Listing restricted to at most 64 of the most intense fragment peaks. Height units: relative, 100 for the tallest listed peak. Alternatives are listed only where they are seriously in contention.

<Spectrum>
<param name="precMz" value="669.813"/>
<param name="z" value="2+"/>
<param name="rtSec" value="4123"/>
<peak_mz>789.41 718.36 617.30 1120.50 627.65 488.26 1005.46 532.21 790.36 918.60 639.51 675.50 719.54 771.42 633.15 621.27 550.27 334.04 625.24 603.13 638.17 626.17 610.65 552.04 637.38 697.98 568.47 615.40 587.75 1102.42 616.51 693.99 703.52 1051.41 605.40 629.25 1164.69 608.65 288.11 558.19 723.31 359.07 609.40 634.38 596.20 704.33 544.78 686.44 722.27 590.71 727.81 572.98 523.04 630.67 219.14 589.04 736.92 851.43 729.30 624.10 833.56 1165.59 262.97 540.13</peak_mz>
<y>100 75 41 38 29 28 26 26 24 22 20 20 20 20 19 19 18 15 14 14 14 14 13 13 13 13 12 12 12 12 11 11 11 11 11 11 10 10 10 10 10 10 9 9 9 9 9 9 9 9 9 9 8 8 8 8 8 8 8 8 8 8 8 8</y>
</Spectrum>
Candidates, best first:
* AFDSEATEEALR | 99%
Monoisotopic mass: 1337.6099 Da; Matched intensity: 49%; Cleavages seen: 7 of 11; Observed mass: 1337.611 Da
Fragment ions:
| m/z | ion |
|---|---|
| 219.14 | b2 |
| 288.11 | y2 |
| 334.04 | b3 |
| 488.26 | y4 |
| 532.21 | b5-H2O |
| 550.27 | b5 |
| 603.13 | b6-H2O |
| 617.30 | y5 |
| 621.27 | b6 |
| 718.36 | y6 |
| 719.54 | y6 iso1 |
| 722.27 | b7 |
| 771.42 | y7-H2O |
| 789.41 | y7 |
| 790.36 | y7 iso1 |
| 851.43 | b8 |
| 1005.46 | y9 |
| 1051.41 | b10 |
| 1120.50 | y10 |

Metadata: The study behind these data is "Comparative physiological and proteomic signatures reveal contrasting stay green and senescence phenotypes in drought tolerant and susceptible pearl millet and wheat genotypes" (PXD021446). Species in the dataset: Triticum aestivum and [Pennisetum] glaucum subsp. monodii. Conditions of this sample: extract: total protein, SDS-PAGE pre-fractionated, in-gel tryptic digest. Proteolysis was carried out with trypsin. Fragmentation was carried out by CID, with LTQ Orbitrap Elite as the instrument. Expect fragment mass errors of up to 0.5 m/z.